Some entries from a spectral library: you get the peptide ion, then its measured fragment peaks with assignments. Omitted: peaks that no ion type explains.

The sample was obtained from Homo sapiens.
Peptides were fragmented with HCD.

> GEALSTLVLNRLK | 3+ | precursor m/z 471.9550
{102.056, 20} [imm(E)]
{129.103, 61} [y1-H2O]
{130.087, 31} [y1-NH3]
{147.113, 60} [y1]
{157.134, 55} [int. AL-CO]
{159.077, 89} [a2]
{173.130, 31} [int. LS-CO]
{185.129, 36} [int. AL]
{187.072, 100} [b2]
{201.124, 17} [int. LS]
{258.109, 33} [b3]
{371.751, 15} [y6++]
{428.293, 16} [y7++]
{478.819, 24} [y8++]
{522.335, 69} [y9++]
{530.344, 28} [y4]
{578.876, 27} [y10++]
{614.396, 74} [y11++]
{643.427, 73} [y5]
{742.497, 67} [y6]
{855.580, 27} [y7]
{956.624, 13} [y8]
{1043.652, 19} [y9]
Confidence: secure

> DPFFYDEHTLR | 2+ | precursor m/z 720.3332
{102.055, 12} [imm(E)]
{110.072, 14} [imm(H)]
{120.081, 100} [imm(F)]
{136.076, 20} [imm(Y)]
{175.120, 17} [y1]
{185.093, 41} [a2]
{213.087, 33} [b2]
{217.134, 11} [int. PF-CO]
{245.129, 10} [int. PF]
{342.145, 11} [b3-H2O]
{360.156, 52} [b3]
{507.226, 13} [b4]
{526.310, 16} [y4]
{655.352, 27} [y5]
{662.820, 14} [y10++]
{770.382, 38} [y6]
{933.443, 85} [y7]
{1080.513, 70} [y8]
Confidence: secure

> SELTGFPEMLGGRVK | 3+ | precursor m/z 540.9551
{102.056, 17} [imm(E)]
{104.054, 26} [imm(M)]
{120.081, 100} [imm(F)]
{129.103, 34} [y1-H2O]
{130.087, 28} [y1-NH3]
{147.113, 47} [y1]
{187.145, 46} [int. LT-CO]
{189.088, 76} [a2]
{197.129, 20} [int. LT-H2O]
{215.140, 35} [int. LT]
{217.083, 88} [b2]
{227.102, 23} [int. PE]
{493.778, 96} [y9++]
{516.328, 41} [y5]
{595.825, 22} [y11++]
{629.413, 29} [y6]
{646.346, 33} [y12++]
{702.889, 18} [y13++]
{703.391, 19} [y13++ M+1]
{760.453, 26} [y7]
{986.547, 58} [y9]
Confidence: secure

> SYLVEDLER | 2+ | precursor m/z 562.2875
{136.076, 10} [imm(Y)]
{175.120, 10} [y1]
{185.166, 12} [int. LV-CO]
{213.161, 6} [int. LV]
{223.108, 100} [a2]
{229.119, 2} [int. VE]
{251.103, 60} [b2]
{304.163, 2} [y2]
{346.178, 7} [b3-H2O]
{364.188, 18} [b3]
{417.247, 18} [y3]
{532.275, 14} [y4]
{661.317, 55} [y5]
{760.386, 69} [y6]
{873.470, 61} [y7]
Confidence: secure

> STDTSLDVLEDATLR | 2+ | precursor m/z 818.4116
{161.092, 15} [a2]
{171.077, 24} [b2-H2O]
{175.119, 44} [y1]
{189.087, 33} [b2]
{201.123, 11} [int. SL]
{215.139, 9} [int. TL]
{217.082, 21} [int. TD]
{243.134, 9} [int. LE]
{286.104, 32} [b3-H2O]
{288.206, 8} [y2]
{304.114, 16} [b3]
{316.151, 9} [int. SLD]
{387.152, 10} [b4-H2O]
{417.197, 9} [int. DTSL]
{460.289, 54} [y4]
{474.184, 13} [b5-H2O]
{575.315, 29} [y5]
{704.359, 43} [y6]
{720.305, 11} [b7]
{916.512, 57} [y8]
{1031.539, 100} [y9]
{1144.620, 53} [y10]
{1231.651, 34} [y11]
Confidence: secure

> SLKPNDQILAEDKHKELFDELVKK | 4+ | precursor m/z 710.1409
{201.124, 36} [b2]
{275.209, 59} [y2]
{327.131, 40} [int. PND]
{568.273, 37} [int. PNDQI]
{616.409, 32} [y5]
{655.346, 28} [b6]
{757.434, 24} [y12++]
{783.402, 100} [b7]
{878.493, 30} [y7]
{879.491, 38} [y14++]
{896.486, 56} [b8]
{915.002, 58} [y15++]
{915.498, 76} [y15++ M+1]
{971.543, 70} [y16++]
{991.581, 23} [y8]
{1120.632, 45} [y9]
{1248.732, 41} [y10]
{1385.765, 25} [y11]
Confidence: secure